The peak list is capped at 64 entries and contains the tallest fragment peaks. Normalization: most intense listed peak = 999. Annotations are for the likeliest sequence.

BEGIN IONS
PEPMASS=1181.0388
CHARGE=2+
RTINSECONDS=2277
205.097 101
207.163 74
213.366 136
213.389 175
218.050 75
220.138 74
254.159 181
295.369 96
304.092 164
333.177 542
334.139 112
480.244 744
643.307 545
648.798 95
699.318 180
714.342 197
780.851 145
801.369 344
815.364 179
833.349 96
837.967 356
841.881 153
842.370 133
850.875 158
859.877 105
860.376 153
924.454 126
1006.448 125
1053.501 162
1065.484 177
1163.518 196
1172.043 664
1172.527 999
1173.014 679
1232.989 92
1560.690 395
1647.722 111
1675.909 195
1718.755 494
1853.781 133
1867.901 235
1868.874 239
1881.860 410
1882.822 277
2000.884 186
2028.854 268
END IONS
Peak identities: 1172.53 = parent-17^2; 480.24 = y4; 1172.04 = parent-18^2; 643.31 = y5; 333.18 = y3; 1718.76 = b15; 1560.69 = b13; 801.37 = y7; 714.34 = y6; 254.16 = b2; 699.32 = b12^2; 815.36 = b14-18^2; 1065.48 = y9; 1053.50 = b9; 850.88 = b15-18^2; 860.38 = b15^2 M+1; 780.85 = b13^2; 924.45 = b8; 1006.45 = b17-17^2; 334.14 = FGE internal; 1647.72 = b14; 859.88 = b15^2; 205.10 = FG internal; 648.80 = b11^2
Match: RPAQTQNQEENTYSAYFGEK, probability 99%
PTMs: none | Share of listed intensity explained: 61% | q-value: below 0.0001 | Observed mass: 2360.063 Da

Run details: In terms of species, the sample is from Maribacter sp. MAR_2009_72. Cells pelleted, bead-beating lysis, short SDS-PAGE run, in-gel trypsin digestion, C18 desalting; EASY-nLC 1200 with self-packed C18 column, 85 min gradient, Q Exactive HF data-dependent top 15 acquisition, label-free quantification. Experimental condition: strain: MAR_2009_72 (DSM 29384); material: cells; medium: HaHa_100V with 0.3 g/L casamino acids; treatment: galactose; dose: 2 g/L; time: harvest at OD600 0.25. Peptides were generated by digestion with trypsin. Instrument: Q Exactive HF; fragmentation: HCD.